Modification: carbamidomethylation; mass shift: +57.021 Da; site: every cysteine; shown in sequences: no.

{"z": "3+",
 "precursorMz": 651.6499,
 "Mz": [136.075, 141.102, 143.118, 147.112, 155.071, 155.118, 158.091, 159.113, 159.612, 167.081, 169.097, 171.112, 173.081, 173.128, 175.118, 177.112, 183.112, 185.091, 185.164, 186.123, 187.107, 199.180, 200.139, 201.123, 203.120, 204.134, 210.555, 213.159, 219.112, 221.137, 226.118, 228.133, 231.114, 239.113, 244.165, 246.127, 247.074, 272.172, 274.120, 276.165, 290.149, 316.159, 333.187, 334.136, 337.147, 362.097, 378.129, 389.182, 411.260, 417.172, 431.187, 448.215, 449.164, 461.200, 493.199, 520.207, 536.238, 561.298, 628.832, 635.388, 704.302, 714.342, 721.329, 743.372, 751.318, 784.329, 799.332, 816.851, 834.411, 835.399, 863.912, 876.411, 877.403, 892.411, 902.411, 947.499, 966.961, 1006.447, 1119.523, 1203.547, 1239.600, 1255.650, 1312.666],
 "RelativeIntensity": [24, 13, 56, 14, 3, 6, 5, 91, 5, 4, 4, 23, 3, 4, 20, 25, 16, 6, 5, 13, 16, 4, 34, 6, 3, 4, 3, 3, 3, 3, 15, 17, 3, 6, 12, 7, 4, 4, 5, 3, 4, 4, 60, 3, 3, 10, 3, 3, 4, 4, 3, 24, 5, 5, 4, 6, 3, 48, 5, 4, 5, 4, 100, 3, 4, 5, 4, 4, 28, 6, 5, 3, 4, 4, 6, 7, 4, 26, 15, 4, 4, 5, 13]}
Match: NLNEKDYELLCLDGTR
ID confidence: 0.99
Lower-ranked matches: nothing close
Modified residues: only the fixed ones | Elemental formula: C82H133N23O30S | Theoretical neutral mass: 1951.9309 Da | Error: -1.6 ppm | Explained intensity: 46% | Backbone bonds with an ion: 11 of 15 | Protein: Serotransferrin (TF, P02787) | Location: 572-587 | Organism: Homo sapiens
What each peak is: 175.118 (y1+) | 276.165 (y2+) | 333.187 (y3+) | 448.215 (y4+) | 561.298 (y5+) | 721.329 (y6+) | 834.411 (y7+) | 947.499 (y8+) | 1239.600 (y10+) | 228.133 (b2+) | 714.342 (b6+) | 877.403 (b7+) | 1006.447 (b8+) | 1119.523 (b9+) | 158.091 (y1-NH3+) | 316.159 (y3-NH3+) | 431.187 (y4-NH3+) | 704.302 (y6-NH3+) | 200.139 (a2+) | 246.127 (internal LC-CO) | 274.120 (internal LC) | 136.075 (immonium Y)

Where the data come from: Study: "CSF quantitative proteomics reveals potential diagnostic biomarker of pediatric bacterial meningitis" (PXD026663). Taxon: Homo sapiens. Experimental condition: material: cerebrospinal fluid. The proteins underwent trypsin digestion. Mass spectrometer used: Q Exactive. Where isotope peaks gave a fragment's charge, it was converted to its singly charged m/z.